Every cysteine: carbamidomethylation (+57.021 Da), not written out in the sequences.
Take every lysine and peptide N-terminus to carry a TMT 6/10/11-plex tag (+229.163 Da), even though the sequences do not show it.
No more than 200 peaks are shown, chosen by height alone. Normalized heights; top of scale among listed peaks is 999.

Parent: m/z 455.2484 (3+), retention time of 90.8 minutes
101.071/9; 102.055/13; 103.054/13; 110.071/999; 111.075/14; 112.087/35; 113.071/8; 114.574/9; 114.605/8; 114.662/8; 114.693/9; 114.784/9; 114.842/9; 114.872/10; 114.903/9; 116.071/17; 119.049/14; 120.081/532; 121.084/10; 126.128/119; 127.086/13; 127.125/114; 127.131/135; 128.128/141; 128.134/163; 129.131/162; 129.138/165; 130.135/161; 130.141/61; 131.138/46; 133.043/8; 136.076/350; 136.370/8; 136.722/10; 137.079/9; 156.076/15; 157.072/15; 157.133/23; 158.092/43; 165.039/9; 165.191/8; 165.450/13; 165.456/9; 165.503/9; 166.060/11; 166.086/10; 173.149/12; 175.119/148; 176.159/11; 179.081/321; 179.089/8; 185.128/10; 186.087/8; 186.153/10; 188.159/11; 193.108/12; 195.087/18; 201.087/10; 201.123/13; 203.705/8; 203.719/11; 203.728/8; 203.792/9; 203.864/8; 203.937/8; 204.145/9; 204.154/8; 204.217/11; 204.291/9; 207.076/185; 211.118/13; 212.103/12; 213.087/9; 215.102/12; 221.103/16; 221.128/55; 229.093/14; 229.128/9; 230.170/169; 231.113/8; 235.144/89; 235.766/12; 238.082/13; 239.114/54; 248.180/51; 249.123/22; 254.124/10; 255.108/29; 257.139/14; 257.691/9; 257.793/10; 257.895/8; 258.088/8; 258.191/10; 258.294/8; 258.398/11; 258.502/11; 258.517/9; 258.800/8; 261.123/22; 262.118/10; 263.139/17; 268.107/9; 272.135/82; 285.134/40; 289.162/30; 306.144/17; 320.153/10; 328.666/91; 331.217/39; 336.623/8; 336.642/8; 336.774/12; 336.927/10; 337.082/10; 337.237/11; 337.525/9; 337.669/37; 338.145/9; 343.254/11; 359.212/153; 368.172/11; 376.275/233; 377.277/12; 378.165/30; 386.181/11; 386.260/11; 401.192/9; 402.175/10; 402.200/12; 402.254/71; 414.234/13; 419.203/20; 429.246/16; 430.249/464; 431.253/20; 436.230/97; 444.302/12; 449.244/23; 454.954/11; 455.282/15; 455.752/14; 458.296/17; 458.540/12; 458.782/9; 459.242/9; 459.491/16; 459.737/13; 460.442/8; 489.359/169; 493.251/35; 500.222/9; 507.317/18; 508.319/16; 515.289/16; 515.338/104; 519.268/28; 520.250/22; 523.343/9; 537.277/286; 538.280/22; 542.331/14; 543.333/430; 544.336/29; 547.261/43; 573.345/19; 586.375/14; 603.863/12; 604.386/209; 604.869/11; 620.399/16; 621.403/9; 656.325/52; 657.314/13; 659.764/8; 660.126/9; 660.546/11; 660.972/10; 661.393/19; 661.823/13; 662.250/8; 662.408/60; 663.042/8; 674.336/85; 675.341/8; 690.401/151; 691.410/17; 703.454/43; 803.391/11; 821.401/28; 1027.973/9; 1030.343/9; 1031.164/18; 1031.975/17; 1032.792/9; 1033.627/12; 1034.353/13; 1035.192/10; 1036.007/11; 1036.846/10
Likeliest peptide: EALFHTFNR
Probability correct: 0.99
Elemental formula: C60[13C]4H95N16[15N]O16 | Precursor error: -1.0 ppm | Intensity explained: 66% | Backbone bonds with an ion: 8 of 8 | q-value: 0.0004 | Taxon: Mus musculus
Annotated peaks: 175.119 y1; 289.162 y2; 436.230 y3; 537.277 y4; 674.336 y5; 337.669 y5 2+; 821.401 y6; 359.212 b1; 430.249 b2; 543.333 b3; 690.401 b4; 414.234 b5 2+; 158.092 y1-NH3; 272.135 y2-NH3; 419.203 y3-NH3; 519.268 y4-H2O; 520.250 y4-NH3; 656.325 y5-H2O; 657.314 y5-NH3; 328.666 y5-H2O 2+; 803.391 y6-H2O; 402.200 y6-H2O 2+; 331.217 a1; 402.254 a2; 515.338 a3; 662.408 a4; 449.244 p-H2O 3+; 157.133 int. AL-CO; 185.128 int. AL; 211.118 int. HT-CO; 221.103 int. HT-H2O; 221.128 int. TF-CO; 231.113 int. TF-H2O; 239.114 int. HT; 249.123 int. TF; 257.139 int. FH-CO; 262.118 int. FN; 285.134 int. FH; 368.172 int. FHT-H2O; 386.181 int. FHT; 500.222 int. HTFN; 102.055 imm(E); 110.071 imm(H); 112.087 imm(R-NH3); 120.081 imm(F); 230.170 cleaved tag; 126.128 tag reporter; 127.125 tag reporter; 127.131 tag reporter; 128.128 tag reporter; 128.134 tag reporter; 129.131 tag reporter; 129.138 tag reporter; 130.135 tag reporter; 130.141 tag reporter; 131.138 tag reporter; 111.075 imm(H) isotope; 121.084 imm(F) isotope; 431.253 b2 isotope; 538.280 y4 isotope; 544.336 b3 isotope; 675.341 y5 isotope; 691.410 b4 isotope

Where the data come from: The sample was sourced from Mus musculus. Protein digestion was performed with trypsin. Fragment spectra were generated by HCD and measured on Q Exactive.